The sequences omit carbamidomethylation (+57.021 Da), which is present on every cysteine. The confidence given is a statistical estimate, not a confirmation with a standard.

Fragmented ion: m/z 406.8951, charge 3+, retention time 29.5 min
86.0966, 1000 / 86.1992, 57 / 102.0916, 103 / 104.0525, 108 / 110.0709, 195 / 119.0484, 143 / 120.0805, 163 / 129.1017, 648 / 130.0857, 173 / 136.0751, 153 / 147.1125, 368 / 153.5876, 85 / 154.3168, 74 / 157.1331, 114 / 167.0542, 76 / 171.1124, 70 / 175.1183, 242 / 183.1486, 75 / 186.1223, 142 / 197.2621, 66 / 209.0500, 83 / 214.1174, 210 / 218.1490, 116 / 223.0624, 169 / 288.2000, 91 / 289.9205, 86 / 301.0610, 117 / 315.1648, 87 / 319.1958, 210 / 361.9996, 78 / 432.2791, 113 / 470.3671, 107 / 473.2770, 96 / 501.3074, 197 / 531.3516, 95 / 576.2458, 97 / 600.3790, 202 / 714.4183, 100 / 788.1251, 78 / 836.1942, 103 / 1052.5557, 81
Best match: LGKEEMVLTAK (99%)
Calculated mass: 1217.6690 Da
Matched intensity: 45%
Backbone bonds with an ion: 6 of 10
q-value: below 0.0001
Protein: DNA-binding response regulator in two-component regulatory system with PhoR (Or CreC) (phoB, A0A0K2G852)
Organism: Nitrospira moscoviensis
Observed mass: 1217.663 Da
Ion assignments:
imm(L/I): 86.0966
imm(M): 104.0525
y1-H2O: 129.1017
y1-NH3: 130.0857
y1: 147.1125
b2: 171.1124
y2: 218.1490
int. GKE: 315.1648
y3: 319.1958
y4: 432.2791
y5: 531.3516

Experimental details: Species sampled: Nitrospira moscoviensis. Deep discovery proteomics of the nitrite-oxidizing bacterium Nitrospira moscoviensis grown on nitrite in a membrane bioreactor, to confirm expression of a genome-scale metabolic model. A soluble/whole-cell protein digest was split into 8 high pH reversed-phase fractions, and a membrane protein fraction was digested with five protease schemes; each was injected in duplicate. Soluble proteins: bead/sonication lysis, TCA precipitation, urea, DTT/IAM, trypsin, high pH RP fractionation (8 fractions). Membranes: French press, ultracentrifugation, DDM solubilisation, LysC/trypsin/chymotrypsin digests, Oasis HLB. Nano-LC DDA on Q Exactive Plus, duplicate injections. Sample details: run type: fraction series; strain: M-1; genome: NZ_CP011801.1; material: cells; medium: NOB mineral salts medium with nitrite; setting: membrane bioreactor, steady state; extract: soluble protein fraction, high pH reversed-phase fractionated; fraction: high pH fraction 8. Digestion of the proteins employed trypsin.